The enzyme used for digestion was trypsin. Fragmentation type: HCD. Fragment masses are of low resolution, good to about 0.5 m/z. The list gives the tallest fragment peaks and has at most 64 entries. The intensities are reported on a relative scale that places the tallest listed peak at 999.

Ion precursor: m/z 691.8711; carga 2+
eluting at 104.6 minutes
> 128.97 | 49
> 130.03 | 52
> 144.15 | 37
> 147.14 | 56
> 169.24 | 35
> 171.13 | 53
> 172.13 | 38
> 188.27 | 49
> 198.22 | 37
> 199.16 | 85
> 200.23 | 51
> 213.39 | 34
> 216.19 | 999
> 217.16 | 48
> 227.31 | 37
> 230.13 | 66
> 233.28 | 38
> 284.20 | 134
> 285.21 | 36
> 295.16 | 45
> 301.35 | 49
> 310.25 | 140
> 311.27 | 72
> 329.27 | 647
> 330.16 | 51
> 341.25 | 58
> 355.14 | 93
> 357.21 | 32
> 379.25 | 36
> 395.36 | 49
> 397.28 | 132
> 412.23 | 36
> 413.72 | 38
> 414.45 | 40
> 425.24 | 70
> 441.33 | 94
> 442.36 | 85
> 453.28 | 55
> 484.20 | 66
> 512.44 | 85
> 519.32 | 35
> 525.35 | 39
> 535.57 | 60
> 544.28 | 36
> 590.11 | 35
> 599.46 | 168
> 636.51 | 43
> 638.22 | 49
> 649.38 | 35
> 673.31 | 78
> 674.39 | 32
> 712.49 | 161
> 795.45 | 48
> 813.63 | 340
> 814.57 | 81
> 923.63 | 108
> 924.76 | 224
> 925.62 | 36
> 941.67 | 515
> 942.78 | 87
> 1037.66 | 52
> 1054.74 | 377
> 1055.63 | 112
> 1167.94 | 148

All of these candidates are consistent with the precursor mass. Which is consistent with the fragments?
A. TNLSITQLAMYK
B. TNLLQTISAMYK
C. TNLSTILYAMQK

Choose B, TNLLQTISAMYK. In terms of matched b and y ions, the counts are 10 for A, 13 for B and 6 for C.

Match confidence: confident, 99%
Fragment matches:
216.19	b2+
329.27	b3+
941.67	y8+
1054.74	y9+
813.63	y7+
924.76	b9-H2O+
599.46	y5+
712.49	y6+
1167.94	y10+
310.25	y2+
923.63	y8-H2O+
441.33	y3+
512.44	y4+
199.16	b2-NH3+
814.57	y7+ isotope
147.14	y1+
1037.66	y9-NH3+
301.35	a3+
188.27	a2+
795.45	y7-H2O+
414.45	a4+
198.22	b2-H2O+